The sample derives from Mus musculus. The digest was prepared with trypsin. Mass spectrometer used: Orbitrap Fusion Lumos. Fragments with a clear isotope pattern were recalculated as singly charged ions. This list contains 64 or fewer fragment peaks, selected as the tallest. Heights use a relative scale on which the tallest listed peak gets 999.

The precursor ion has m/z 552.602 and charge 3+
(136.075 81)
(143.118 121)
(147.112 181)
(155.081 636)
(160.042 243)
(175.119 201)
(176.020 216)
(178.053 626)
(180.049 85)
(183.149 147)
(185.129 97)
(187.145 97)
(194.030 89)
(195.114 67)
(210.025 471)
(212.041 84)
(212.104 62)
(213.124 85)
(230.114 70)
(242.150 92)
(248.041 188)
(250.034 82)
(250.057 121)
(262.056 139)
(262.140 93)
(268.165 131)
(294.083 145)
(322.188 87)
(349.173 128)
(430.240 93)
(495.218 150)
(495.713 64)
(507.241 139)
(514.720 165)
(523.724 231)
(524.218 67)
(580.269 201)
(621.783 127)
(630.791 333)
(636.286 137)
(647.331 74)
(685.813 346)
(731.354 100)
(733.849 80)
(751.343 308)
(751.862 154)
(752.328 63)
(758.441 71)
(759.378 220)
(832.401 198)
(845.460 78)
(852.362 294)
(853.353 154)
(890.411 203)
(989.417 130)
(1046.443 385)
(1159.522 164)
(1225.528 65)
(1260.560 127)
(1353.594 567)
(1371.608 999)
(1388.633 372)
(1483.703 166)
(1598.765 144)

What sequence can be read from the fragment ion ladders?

Converting the precursor at m/z 552.602 (3+) to neutral mass gives 1654.784 Da.

From the C-terminus, the y series, with water plus one proton (19.018) as its origin:
y1 147.112: +128.094 = K
y2 262.140: +115.028 = D
y3 349.173: +87.033 = S
y5 507.241: +158.068 = a mass that would fit A + S, or G + T
y6 636.286: +129.045 = E
y8 852.362: +216.076 = a mass that would fit D + T, or E + S
y9 989.417: +137.055 = H
y10 1046.443: +57.026 = G
y11 1159.522: +113.079 = L/I
y12 1260.560: +101.038 = T
y13 1388.633: +128.073 = Q
y15 1598.765: +210.132 = a mass that would fit L/I + P
Last y ion to MH+: 57.03 = G

b series, read from the N-terminus, beginning at a proton (1.007):
b2 155.081: +154.074 = a mass that would fit G + P
b3 268.165: +113.084 = L/I

Joining the ladders at b 155.081 and y 1598.765: 97.05 = P

These steps get as far as GPLQTLGH[216.076]E[158.068]SDK, leaving the gaps open. Each L may be isoleucine.

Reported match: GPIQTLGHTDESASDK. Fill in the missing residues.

- TD: calculated 216.075, observed 216.076
- SA: calculated 158.069, observed 158.068
Whole peptide: calculated 1654.780 Da, measured 1654.784.

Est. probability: 0.99
Labelled peaks:
- 147.112: y(1)+
- 262.140: y(2)+
- 349.173: y(3)+
- 507.241: y(5)+
- 636.286: y(6)+
- 852.362: y(8)+
- 989.417: y(9)+
- 495.218: y(9)++
- 1046.443: y(10)+
- 523.724: y(10)++
- 1159.522: y(11)+
- 580.269: y(11)++
- 1260.560: y(12)+
- 630.791: y(12)++
- 1388.633: y(13)+
- 1598.765: y(15)+
- 155.081: b(2)+
- 268.165: b(3)+
- 514.720: y(10)-H2O++
- 621.783: y(12)-H2O++
- 1371.608: y(13)-NH3+
- 685.813: y(13)-H2O++
- 1483.703: y(14)-H2O+
- 212.104: internal QT-H2O
- 230.114: internal QT
- 242.150: internal IQ